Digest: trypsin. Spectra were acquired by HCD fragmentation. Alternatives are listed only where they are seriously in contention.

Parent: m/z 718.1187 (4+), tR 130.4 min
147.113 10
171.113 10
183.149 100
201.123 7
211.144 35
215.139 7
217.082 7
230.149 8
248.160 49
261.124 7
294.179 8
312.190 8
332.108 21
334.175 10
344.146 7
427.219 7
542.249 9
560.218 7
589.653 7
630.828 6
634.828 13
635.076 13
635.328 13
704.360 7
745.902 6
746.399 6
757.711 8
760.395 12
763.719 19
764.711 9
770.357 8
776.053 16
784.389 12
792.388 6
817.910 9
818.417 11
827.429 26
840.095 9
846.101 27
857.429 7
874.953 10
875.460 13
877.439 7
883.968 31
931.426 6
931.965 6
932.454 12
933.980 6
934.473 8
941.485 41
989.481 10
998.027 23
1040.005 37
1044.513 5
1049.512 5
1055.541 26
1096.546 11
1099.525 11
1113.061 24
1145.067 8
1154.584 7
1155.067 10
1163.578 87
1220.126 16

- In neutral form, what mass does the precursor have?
  2868.446 Da, calculated as (m/z − 1.00728) × 4.

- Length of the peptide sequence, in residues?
  Residues: 25.

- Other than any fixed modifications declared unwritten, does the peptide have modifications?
  None to report.

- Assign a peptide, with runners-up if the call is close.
  LGYPITDDLDIYTRLGGMVWRADTK
ID confidence: 0.99

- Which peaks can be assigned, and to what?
  183.15 internal-PI-28; 1163.58 y20(2+); 248.16 y2; 941.49 y16(2+); 211.14 internal-PI; 883.97 y15(2+); 846.10 y22(3+); 1055.54 y18(2+); 827.43 y14(2+); 1113.06 y19(2+); 998.03 y17(2+); 332.11 internal-TDD; 776.05 y20(3+); 1220.13 y21(2+); 635.08 y22(4+) 13C; 635.33 y22(4+) 13C2; 634.83 y22(4+); 760.40 b7; 818.42 y14-18(2+); 1155.07 y20-17(2+); 334.18 b3; 989.48 y8-17; 171.11 b2; 147.11 y1; 542.25 internal-PITDD; 312.19 internal-PIT; 294.18 internal-PIT-18; 230.15 y2-18; 589.65 y15(3+); 1154.58 y20-18(2+); 217.08 internal-TD; 344.15 internal-DDL; 427.22 internal-PITD; 215.14 internal-IT; 261.12 internal-YP; 746.40 y13(2+) 13C; 745.90 y13(2+)